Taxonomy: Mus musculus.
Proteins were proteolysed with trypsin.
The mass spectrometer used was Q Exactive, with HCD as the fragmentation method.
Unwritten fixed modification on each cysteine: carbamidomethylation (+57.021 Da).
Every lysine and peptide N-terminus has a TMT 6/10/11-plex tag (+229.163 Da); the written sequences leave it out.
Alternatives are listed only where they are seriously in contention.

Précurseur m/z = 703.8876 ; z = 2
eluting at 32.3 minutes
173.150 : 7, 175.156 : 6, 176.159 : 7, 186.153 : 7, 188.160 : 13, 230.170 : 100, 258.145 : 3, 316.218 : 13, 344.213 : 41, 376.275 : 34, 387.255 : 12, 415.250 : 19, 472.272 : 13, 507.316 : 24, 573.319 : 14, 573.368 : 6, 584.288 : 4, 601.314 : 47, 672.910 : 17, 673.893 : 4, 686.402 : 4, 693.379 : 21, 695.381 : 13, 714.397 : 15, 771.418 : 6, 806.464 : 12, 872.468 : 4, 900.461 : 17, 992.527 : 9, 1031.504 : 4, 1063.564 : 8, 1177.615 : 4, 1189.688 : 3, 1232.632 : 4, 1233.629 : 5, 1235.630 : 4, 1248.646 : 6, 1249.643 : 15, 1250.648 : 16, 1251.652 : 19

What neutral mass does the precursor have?
Neutral mass = 2 × (m/z − 1.00728) = 1405.761 Da.

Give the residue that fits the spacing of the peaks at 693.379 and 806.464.
The spacing of 113.085 matches leucine or isoleucine (L/I), whose residue mass is 113.084.

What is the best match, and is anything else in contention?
{"NAGEIGEMK": "almost certain"}

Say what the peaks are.
230.170 tag ion, 601.314 b4, 344.213 b1, 376.275 y1, 507.316 y2, 693.379 y4, 415.250 b2, 900.461 b7, 714.397 b5, 573.319 a4, 695.381 precursor-17^2, 316.218 a1, 472.272 b3, 806.464 y5, 387.255 a2, 992.527 y7, 1063.564 y8, 771.418 b6, 584.288 b4-17, 872.468 a7, 1031.504 b8, 686.402 a5

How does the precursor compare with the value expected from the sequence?
A theoretical m/z of 703.8893 puts the error at -2.4 ppm.